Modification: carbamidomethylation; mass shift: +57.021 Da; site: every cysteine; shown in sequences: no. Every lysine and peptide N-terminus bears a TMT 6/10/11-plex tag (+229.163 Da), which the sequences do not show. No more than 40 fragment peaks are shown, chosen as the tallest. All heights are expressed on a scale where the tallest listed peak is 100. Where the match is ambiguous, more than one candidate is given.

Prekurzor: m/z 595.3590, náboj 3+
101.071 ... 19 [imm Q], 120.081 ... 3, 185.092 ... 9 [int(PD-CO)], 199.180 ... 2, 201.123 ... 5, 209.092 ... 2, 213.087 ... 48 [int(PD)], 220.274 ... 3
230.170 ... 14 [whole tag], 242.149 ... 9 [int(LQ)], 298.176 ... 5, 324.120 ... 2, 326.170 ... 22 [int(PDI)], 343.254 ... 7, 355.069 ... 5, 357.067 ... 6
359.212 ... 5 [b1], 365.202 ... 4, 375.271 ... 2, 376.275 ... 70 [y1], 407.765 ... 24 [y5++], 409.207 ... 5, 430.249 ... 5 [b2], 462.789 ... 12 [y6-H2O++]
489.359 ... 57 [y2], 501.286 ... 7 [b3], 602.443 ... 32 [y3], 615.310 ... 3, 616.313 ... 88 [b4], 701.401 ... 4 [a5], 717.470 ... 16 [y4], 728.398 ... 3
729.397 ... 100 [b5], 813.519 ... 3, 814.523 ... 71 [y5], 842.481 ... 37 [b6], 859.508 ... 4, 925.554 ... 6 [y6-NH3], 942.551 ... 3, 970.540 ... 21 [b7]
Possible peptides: {"EAADLLQPDIIK": "99%"}
Modified residues: only the fixed ones; Formula: C75[13C]8H140N16[15N]2O24; Monoisotopic mass: 1783.0497 Da; Error: +3.1 ppm; Explained intensity: 91%; Neutral mass: 1783.055 Da; Order taken from the database: none

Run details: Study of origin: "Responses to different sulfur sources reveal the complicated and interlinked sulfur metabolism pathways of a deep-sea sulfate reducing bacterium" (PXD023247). The sample was taken from Oceanidesulfovibrio marinus. Sample conditions: run type: fraction series; strain: CS1; material: cells. The digestion used trypsin. Instrument: Q Exactive Plus (fragmentation by HCD).